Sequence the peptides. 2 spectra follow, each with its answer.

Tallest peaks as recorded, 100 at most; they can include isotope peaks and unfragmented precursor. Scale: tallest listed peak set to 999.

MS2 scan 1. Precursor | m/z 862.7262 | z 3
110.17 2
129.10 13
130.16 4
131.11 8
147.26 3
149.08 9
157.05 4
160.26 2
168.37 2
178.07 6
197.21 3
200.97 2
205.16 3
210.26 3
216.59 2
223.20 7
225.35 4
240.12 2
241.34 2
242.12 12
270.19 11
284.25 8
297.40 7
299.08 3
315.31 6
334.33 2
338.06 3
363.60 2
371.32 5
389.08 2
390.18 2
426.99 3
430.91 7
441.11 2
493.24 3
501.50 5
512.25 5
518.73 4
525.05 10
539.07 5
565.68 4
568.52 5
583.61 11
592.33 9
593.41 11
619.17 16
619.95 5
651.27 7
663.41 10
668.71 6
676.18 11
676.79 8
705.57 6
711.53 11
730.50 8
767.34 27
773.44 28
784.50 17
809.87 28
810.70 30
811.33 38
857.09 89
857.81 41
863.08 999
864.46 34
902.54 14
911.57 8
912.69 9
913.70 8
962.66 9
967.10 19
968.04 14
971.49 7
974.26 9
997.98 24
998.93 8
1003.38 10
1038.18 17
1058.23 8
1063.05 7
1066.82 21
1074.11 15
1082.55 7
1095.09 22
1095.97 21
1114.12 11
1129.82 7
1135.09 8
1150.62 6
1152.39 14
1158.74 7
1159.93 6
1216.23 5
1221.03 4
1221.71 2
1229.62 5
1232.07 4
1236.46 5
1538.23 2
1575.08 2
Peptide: GVLQGHAVQETDDTSHQEAAC[+125.0477]HK, 90%
Protein: Alpha-1-antiproteinase (SERPINA1, P34955)
Location: 25-47
Assignments: 110.17 Imm-H | 147.26 y_1 | 157.05 b_2 | 242.12 a_3 | 270.19 b_3 | 284.25 y_2 | 512.25 y_3 | 525.05 y_8 2+ | 592.33 b_6 | 663.41 b_7 | 711.53 y_18 3+ | 730.50 y_19 3+ | 773.44 y_20 3+ | 784.50 y_13 2+ | 810.70 y_21 3+ | 857.09 parent-H2O 3+ | 902.54 b_17 2+ | 911.57 y_7 | 912.69 y_15 2+ | 962.66 y_16 2+ | 967.10 b_18 2+ | 997.98 y_17 2+ | 1038.18 b_20 2+ | 1066.82 y_18 2+ | 1095.09 y_19 2+ | 1152.39 b_21 2+ | 1236.46 y_10

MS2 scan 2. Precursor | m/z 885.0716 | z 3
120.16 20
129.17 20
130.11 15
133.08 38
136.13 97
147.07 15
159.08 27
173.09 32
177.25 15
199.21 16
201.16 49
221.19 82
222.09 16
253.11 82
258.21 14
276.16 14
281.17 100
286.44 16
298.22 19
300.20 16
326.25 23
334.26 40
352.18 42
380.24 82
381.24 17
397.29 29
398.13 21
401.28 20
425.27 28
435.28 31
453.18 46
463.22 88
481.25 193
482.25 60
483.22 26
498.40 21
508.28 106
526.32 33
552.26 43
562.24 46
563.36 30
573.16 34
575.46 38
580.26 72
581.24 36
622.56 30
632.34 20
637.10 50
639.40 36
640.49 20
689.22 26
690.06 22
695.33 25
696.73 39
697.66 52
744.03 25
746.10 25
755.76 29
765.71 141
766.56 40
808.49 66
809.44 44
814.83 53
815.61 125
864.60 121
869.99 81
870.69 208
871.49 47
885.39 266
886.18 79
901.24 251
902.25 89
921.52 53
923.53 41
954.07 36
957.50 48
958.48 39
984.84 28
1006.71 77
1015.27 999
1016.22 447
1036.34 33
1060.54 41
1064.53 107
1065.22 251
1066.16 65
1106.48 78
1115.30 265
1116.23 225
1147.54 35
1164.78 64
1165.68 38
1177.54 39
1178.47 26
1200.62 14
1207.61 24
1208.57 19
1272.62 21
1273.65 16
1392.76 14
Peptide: C[+125.0477]PVTVC[+125.0477]GDVHGQFHDLMELFR, 90%
Assignments: 120.16 Imm-F | 201.16 a_1 | 326.25 b_2 | 397.29 a_3 | 425.27 b_3 | 435.28 y_3 | 508.28 b_4-H2O | 526.32 b_4 | 695.33 y_5 | 765.71 y_12 2+ | 808.49 y_6 | 809.44 y_6 isotope | 814.83 y_13 2+ | 901.24 y_15 2+ | 1015.27 y_16 2+ | 1060.54 y_8 | 1064.53 y_17 2+ | 1115.30 y_18 2+ | 1164.78 y_19 2+ | 1207.61 y_9 | 1208.57 y_9 isotope | 1392.76 y_11

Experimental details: Taxon: Homo sapiens. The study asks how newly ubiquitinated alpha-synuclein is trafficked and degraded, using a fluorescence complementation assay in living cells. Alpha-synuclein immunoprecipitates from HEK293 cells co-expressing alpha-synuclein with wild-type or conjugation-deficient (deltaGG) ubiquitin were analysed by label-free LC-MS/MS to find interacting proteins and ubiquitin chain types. Proteolytic enzyme: trypsin. Fragment masses are of low resolution, good to about 0.5 m/z.